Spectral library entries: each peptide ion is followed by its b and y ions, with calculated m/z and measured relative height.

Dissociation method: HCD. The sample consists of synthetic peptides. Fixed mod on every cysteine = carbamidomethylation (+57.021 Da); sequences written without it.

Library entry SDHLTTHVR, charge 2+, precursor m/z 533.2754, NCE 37
175.12 41 y1
340.13 38 b3
432.25 35 y7(2+)
613.34 100 y5
726.43 64 y6

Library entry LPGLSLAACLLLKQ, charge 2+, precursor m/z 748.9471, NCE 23
147.08 32 y1
211.14 15 b2
268.17 22 b3
275.17 81 y2
381.25 25 b4
388.26 30 y3
468.28 16 b5
501.34 12 y4
581.37 14 b6
614.42 6 y5
615.37 1 y11(2+)
652.40 15 b7
675.91 10 b13(2+)
692.41 100 y13(2+)
723.44 11 b8
774.45 13 y6
845.49 23 y7
883.47 11 b9
916.53 29 y8
996.55 28 b10
1029.61 16 y9
1109.64 52 b11
1116.64 39 y10
1222.72 51 b12
1229.73 4 y11
1286.75 18 y12
1350.82 12 b13
1383.80 3 y13

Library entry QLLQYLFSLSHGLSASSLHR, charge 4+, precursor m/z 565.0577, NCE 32
156.59 1 y2(2+)
175.12 13 y1
213.13 1 y3(2+)
242.15 32 b2
256.65 4 y4(2+)
300.17 8 y5(2+)
312.18 10 y2
335.69 2 y6(2+)
355.23 14 b3
379.20 4 y7(2+)
384.54 2 y11(3+)
422.23 2 y12(3+)
425.26 6 y3
451.24 6 y13(3+)
483.29 7 b4
500.26 13 y14(3+)
512.29 16 y4
532.78 26 y10(2+)
537.96 4 y15(3+)
576.30 22 y11(2+)
599.33 19 y5
632.84 17 y12(2+)
646.36 14 b5
670.36 9 y6
676.36 66 y13(2+)
749.89 100 y14(2+)
757.40 22 y7
806.43 20 y15(2+)
870.48 8 y8
887.97 16 y16(2+)
927.50 22 y9
1064.56 4 y10
1151.59 4 y11

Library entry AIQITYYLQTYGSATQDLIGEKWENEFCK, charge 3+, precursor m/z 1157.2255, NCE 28
147.11 5 y1
185.13 25 b2
307.14 21 y2
313.19 100 b3
426.27 15 b4
454.21 16 y3
527.32 12 b5
583.25 7 y4
663.79 5 y10(2+)
690.38 3 b6
697.30 16 y5
720.33 3 y11(2+)
776.88 4 y12(2+)
826.34 10 y6
853.45 14 b7
948.94 9 y15(2+)
966.53 7 b8
984.46 8 y16(2+)
1012.42 29 y7
1027.98 10 y17(2+)
1056.49 31 y18(2+)
1138.02 22 y19(2+)
1140.51 17 y8
1188.54 28 y20(2+)
1252.57 20 y21(2+)
1269.56 5 y9
1309.12 23 y22(2+)
1326.58 46 y10
1390.65 27 y23(2+)
1439.66 14 y11
1472.18 15 y24(2+)
1522.70 22 y25(2+)
1552.75 11 y12
1579.24 7 y26(2+)
1667.77 7 y13
1795.83 4 y14
1896.88 6 y15

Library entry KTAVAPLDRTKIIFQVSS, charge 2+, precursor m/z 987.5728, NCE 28
230.15 7 b2
400.26 16 b4
420.21 7 y4
471.29 37 b5
647.90 11 b12(2+)
704.44 12 b13(2+)
777.97 20 b14(2+)
842.00 68 b15(2+)
891.54 100 b16(2+)
935.05 52 b17(2+)
1178.69 9 y10
1294.78 11 b12
1503.85 11 y13

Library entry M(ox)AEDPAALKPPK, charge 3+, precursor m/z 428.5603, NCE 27
147.11 11 y1
219.08 14 b2
235.16 3 y4(2+)
244.17 11 y2
291.70 7 y5(2+)
327.22 12 y6(2+)
341.22 100 y3
348.12 6 b3
362.74 4 y7(2+)
411.27 96 y8(2+)
463.15 28 b4
468.78 22 y9(2+)
469.31 26 y4
520.76 2 b10(2+)
533.30 18 y10(2+)
560.20 16 b5
568.82 17 y11(2+)
582.40 25 y5
631.24 10 b6
653.43 48 y6
702.28 7 b7
724.47 10 y7
815.36 3 b8
821.52 11 y8
936.55 1 y9

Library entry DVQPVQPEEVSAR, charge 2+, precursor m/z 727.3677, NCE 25
175.12 2 y1
215.10 30 b2
246.16 1 y2
333.19 6 y3
343.16 41 b3
394.20 1 y7(2+)
432.26 4 y4
440.21 5 b4
458.23 5 y8(2+)
507.76 1 y9(2+)
539.28 6 b5
556.29 100 y10(2+)
561.30 3 y5
620.32 27 y11(2+)
667.34 7 b6
669.85 1 y12(2+)
690.34 1 y6
787.39 63 y7
915.45 18 y8
1014.52 4 y9
1111.57 89 y10
1121.55 1 b10
1239.63 1 y11